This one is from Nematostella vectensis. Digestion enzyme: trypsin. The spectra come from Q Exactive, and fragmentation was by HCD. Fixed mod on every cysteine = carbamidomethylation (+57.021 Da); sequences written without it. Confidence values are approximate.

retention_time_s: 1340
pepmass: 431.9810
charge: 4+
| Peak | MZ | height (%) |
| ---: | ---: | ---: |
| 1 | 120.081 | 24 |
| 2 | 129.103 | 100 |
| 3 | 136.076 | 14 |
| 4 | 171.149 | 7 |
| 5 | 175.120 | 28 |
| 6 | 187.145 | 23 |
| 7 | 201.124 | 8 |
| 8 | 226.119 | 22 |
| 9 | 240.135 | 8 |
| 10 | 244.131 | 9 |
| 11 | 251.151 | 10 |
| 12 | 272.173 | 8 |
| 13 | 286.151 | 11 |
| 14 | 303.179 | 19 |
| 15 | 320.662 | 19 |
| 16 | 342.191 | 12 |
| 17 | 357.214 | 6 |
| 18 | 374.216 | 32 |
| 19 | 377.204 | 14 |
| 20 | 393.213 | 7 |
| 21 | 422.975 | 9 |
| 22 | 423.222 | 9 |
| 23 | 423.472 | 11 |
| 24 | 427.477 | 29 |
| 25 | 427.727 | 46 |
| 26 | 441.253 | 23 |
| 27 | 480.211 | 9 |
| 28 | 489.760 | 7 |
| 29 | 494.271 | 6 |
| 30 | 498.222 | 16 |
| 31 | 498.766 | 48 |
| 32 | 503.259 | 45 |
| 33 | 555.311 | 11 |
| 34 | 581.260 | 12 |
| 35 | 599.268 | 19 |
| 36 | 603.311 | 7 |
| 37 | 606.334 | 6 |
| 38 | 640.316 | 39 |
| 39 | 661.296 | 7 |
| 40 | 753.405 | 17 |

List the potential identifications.
#1 QEKETLDKLHEAQR: 0.99

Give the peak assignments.
498.766: y8²⁺ | 427.727: prec-NH3⁴⁺ | 503.259: y4 | 640.316: y5 | 374.216: y3 | 427.477: prec-H2O⁴⁺ | 175.120: y1 | 441.253: y7²⁺ | 320.662: y5²⁺ | 303.179: y2 | 599.268: b5-NH3 | 753.405: y6 | 498.222: b4-NH3 | 377.204: y6²⁺ | 286.151: y2-NH3 | 555.311: y9²⁺ | 251.151: int(LH) | 244.131: int(DK) | 603.311: b10-NH3²⁺ | 489.760: y8-H2O²⁺ | 357.214: int(LDK) | 494.271: int(DKLH)

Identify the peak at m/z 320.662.
The signal at m/z 320.662 corresponds to y5²⁺, namely the last 5 residues (HEAQR), charge 2+.

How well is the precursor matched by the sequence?
Error +5.5 ppm vs. calculated m/z 431.9786.